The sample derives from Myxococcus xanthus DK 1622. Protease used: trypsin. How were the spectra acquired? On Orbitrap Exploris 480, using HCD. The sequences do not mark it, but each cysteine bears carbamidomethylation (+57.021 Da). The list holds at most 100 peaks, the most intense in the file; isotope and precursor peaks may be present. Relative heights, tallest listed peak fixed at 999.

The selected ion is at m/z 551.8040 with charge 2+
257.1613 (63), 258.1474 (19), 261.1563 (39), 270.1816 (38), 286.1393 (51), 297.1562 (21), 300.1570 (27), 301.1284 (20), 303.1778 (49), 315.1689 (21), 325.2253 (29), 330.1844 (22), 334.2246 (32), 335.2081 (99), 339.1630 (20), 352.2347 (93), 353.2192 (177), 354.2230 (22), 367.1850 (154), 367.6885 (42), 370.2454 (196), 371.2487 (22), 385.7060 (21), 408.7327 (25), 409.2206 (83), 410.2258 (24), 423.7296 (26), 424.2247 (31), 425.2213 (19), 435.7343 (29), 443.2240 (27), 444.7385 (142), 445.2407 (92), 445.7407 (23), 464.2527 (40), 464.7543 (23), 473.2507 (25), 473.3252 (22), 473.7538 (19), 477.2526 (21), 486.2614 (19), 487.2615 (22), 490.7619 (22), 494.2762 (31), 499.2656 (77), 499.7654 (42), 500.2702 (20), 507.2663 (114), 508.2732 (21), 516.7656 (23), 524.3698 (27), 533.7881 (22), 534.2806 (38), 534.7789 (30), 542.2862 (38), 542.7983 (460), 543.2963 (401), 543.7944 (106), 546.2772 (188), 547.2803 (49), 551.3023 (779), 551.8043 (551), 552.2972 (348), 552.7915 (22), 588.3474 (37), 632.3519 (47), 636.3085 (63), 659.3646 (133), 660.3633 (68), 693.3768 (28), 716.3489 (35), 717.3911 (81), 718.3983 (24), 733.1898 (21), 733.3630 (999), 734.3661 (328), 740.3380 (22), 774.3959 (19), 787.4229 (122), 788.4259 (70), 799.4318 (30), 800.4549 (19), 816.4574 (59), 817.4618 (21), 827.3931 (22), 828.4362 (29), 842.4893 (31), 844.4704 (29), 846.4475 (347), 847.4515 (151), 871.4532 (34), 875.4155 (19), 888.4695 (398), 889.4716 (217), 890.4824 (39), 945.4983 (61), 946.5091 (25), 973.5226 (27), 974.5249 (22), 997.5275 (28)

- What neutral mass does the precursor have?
  Multiplying (m/z − 1.00728) by 2 gives a neutral mass of 1101.593 Da.

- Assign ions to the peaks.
  y2 at 303.1778, y4 at 507.2663, y5 at 636.3085, y6 at 733.3630, y6++ at 367.1850, y7 at 846.4475, y7++ at 423.7296, b2 at 257.1613, b3 at 370.2454, y7-H2O at 828.4362, b3-H2O at 352.2347, b3-NH3 at 353.2192, prec-H2O++ at 542.7983, prec++ at 551.8043, b3-NH3 M+1 at 354.2230, y6++ M+1 at 367.6885, b3 M+1 at 371.2487, y4 M+1 at 508.2732, prec-H2O++ M+1 at 543.2963, prec-H2O++ M+2 at 543.7944, y6 M+1 at 734.3661, y7 M+1 at 847.4515

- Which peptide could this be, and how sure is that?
  * QKLPEGFQR, probability 99%

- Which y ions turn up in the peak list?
  y2, y4, y5, y6 and y7.